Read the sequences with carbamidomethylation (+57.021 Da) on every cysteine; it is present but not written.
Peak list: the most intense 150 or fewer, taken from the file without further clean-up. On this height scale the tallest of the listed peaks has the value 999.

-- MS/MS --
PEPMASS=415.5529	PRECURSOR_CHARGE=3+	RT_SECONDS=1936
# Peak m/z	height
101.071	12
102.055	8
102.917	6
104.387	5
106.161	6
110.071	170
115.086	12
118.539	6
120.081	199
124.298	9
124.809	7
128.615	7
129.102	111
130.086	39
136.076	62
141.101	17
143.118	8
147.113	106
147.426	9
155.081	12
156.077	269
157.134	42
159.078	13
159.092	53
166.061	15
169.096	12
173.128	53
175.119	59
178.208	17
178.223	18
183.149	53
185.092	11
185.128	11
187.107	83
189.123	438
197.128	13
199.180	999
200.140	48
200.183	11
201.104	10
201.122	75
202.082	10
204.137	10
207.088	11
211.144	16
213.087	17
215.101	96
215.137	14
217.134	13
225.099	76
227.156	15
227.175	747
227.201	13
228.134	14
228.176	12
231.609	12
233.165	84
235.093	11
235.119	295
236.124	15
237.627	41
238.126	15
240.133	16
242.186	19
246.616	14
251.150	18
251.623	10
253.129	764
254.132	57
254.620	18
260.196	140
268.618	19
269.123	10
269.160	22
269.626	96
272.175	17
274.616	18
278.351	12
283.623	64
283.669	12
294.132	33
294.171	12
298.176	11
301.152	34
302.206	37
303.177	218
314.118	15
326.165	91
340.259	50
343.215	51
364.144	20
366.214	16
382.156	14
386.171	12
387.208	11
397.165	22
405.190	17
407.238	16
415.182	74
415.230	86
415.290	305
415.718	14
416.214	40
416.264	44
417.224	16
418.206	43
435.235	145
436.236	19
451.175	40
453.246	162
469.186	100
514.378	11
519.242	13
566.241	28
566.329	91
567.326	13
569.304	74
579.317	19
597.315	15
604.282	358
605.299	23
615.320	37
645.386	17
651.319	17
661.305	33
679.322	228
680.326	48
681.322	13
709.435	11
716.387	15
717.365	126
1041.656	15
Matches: {"M[Oxidation]PHSPLISIPH": "very strong"}
Elemental formula: C56H89N15O15S; Theoretical neutral mass: 1243.6383 Da; Intensity explained: 30%; Cleavages seen: 8 of 10; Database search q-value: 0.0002; Neutral mass: 1243.637 Da
Ions assigned: 110.071 [immonium H]; 156.077 [y1+]; 235.093 [b4++]; 235.119 [y2-H2O+]; 236.124 [y2-H2O+ isotope]; 253.129 [y2+]; 254.132 [y2+ isotope]; 274.616 [b5-H2O++]; 283.623 [b5++]; 283.669 [y5++]; 298.176 [SPL internal]; 364.144 [b3-H2O+]; 366.214 [y3+]; 382.156 [b3+]; 405.190 [b4-CH4SO+]; 435.235 [y4-H2O+]; 436.236 [y4-H2O+ isotope]; 451.175 [b4-H2O+]; 453.246 [y4+]; 469.186 [b4+]; 566.241 [b5+]; 566.329 [y5+]; 567.326 [y5+ isotope]; 615.320 [b6-CH4SO+]; 651.319 [a6+]; 661.305 [b6-H2O+]; 679.322 [b6+]; 680.326 [b6+ isotope]; 681.322 [b6+ 2nd isotope]

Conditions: Recorded for this sample: run type: standard; material: synthetic tryptic peptide pool. Setup: Orbitrap Fusion ETD, HCD. Sample: chemically synthesised peptides.